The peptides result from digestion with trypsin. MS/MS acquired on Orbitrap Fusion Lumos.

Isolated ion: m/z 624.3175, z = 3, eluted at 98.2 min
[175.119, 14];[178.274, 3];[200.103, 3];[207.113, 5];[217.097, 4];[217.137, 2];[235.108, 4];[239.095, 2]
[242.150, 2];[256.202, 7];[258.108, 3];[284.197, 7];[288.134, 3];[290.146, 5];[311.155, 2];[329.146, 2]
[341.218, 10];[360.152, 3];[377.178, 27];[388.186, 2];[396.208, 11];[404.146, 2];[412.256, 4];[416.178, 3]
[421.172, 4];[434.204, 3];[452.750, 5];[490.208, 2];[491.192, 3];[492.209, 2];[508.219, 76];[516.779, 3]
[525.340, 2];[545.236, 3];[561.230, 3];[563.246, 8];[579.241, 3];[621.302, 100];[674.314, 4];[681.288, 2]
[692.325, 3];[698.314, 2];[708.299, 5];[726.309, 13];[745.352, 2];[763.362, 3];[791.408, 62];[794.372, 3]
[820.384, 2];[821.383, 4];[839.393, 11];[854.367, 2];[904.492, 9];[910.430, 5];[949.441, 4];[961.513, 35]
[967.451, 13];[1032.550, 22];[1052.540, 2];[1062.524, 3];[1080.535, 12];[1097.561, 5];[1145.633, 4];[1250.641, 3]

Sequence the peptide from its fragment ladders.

Taking the precursor at m/z 624.3175 with its charge of 3+, we get a neutral mass of 1869.931 Da.

y series from the C-terminal end, starting value H2O + H+ (19.018):
y1 175.119: +156.101 = R
y2 290.146: +115.027 = D
y3 377.178: +87.032 = S
y4 508.219: +131.041 = M
y5 621.302: +113.083 = L/I
y? 791.408: +170.106 = a gap (could be A + V, or G + L/I, in either order)
y? 904.492: +113.084 = L/I
y? 961.513: +57.021 = G
y? 1032.550: +71.037 = A
y? 1145.633: +113.083 = L/I
Gap between the last y ion and the whole peptide (MH+): 725.30 = a gap, not read here

b ions, from the N-terminus, starting at a proton (1.007):
b2 235.108: +234.101 = a gap (could be A + Y, or F + S, or H + P, in either order)
b4 434.204: +199.096 = a gap (could be A + Q, in either order)
b5 563.246: +129.042 = E
b6 726.309: +163.063 = Y
b7 839.393: +113.084 = L/I
b8 910.430: +71.037 = A
b9 967.451: +57.021 = G
b10 1080.535: +113.084 = L/I
b? 1250.641: +170.106 = a gap (could be A + V, or G + L/I, in either order)

These singly charged ions give only part of the sequence: [gap 234.101][gap 199.096]EYLAGL[gap 170.106]LMSDR. Any L could be I.

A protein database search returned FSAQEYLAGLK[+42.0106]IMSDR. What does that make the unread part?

FS weighs 234.100, for the gap of 234.101.
AQ weighs 199.096, for the gap of 199.096.
K[+42.0106] weighs 170.106, for the gap of 170.106.
Peptide mass: 1869.929 Da (calculated).

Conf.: good
Identified fragments: 175.119 [y1] | 200.103 [internal AQ] | 207.113 [a2] | 217.097 [b2-H2O] | 235.108 [b2] | 242.150 [internal LAG] | 256.202 [internal LK[+42.0106]-CO] | 258.108 [internal QE] | 284.197 [internal LK[+42.0106]] | 288.134 [b3-H2O] | 290.146 [y2] | 311.155 [y5²⁺] | 329.146 [internal AQE] | 341.218 [internal GLK[+42.0106]] | 360.152 [y3-NH3] | 377.178 [y3] | 396.208 [y6²⁺] | 412.256 [internal AGLK[+42.0106]] | 416.178 [internal SAQE] | 421.172 [internal QEY] | 434.204 [b4] | 452.750 [y7²⁺] | 490.208 [y4-H2O] | 491.192 [y4-NH3] | 492.209 [internal AQEY] | 508.219 [y4] | 516.779 [y9²⁺] | 545.236 [b5-H2O] | 563.246 [b5] | 621.302 [y5] | 698.314 [a6] | 708.299 [b6-H2O] | 726.309 [b6] | 791.408 [y6] | 821.383 [b7-H2O] | 839.393 [b7] | 904.492 [y7] | 910.430 [b8] | 949.441 [b9-H2O] | 961.513 [y8] | 967.451 [b9] | 1032.550 [y9] | 1052.540 [a10] | 1062.524 [b10-H2O] | 1080.535 [b10] | 1145.633 [y10] | 1250.641 [b11]